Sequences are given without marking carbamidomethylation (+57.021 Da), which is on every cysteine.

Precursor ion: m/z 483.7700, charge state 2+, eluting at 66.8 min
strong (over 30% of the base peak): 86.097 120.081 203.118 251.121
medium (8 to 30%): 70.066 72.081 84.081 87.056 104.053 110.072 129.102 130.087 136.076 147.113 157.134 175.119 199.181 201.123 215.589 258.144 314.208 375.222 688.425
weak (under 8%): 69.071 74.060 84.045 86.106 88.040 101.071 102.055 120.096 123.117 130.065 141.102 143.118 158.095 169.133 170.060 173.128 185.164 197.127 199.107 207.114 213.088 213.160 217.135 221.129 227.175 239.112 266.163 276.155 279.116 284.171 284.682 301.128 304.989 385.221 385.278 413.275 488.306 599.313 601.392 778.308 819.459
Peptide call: FMSLLVEK (confident)
PTMs: none; Calculated mass: 965.5256 Da; Matched intensity: 64%; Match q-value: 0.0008; Measured neutral mass: 965.525 Da
Ion assignments:
72.081 → Imm-V
84.045 → Imm-E-H2O
84.081 → Imm-K-NH3
86.097 → Imm-L/I
102.055 → Imm-E
104.053 → Imm-M
120.081 → Imm-F
129.102 → y1-H2O
130.087 → y1-NH3
147.113 → y1
173.128 → internal SL-CO
185.164 → internal LV-CO
199.181 → internal LL-CO
201.123 → internal SL
213.160 → internal LV
227.175 → internal LL
251.121 → a2
258.144 → y2-H2O
276.155 → y2
279.116 → b2
314.208 → internal SLL
375.222 → y3
413.275 → internal SLLV
488.306 → y4
601.392 → y5
688.425 → y6
819.459 → y7

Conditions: Enzyme: trypsin. The peptide ions were fragmented by HCD; the mass spectrometer was Q Exactive HF-X.